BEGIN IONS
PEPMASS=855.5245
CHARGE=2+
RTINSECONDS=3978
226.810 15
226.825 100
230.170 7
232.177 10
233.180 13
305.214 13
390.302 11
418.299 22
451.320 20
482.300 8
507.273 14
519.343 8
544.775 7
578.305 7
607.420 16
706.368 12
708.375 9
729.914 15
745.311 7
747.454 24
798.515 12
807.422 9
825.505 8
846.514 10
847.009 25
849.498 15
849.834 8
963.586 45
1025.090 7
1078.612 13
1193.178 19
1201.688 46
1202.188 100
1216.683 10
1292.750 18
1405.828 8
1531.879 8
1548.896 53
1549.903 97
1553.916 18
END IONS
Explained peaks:
305.214 → intact tag
390.302 → a1
418.299 → b1
482.300 → y6 2+
519.343 → b2
607.420 → y2
747.454 → b4
846.514 → parent-H2O 2+
847.009 → parent-NH3 2+
963.586 → y6
1078.612 → y7
1292.750 → y9
Likeliest peptide: [TMTpro]-LTLDLGGEK[TMTpro]R (98%)
Modified residues: a TMTpro tag on the N-terminus and a TMTpro tag on K9; Molecular formula: C63[13C]14H134N16[15N]4O22; Monoisotopic mass: 1709.0333 Da; Precursor error: +0.7 ppm; Bond coverage: 5 of 9; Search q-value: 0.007

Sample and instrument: The proteins had been digested by trypsin. The instrument was Orbitrap Fusion Lumos.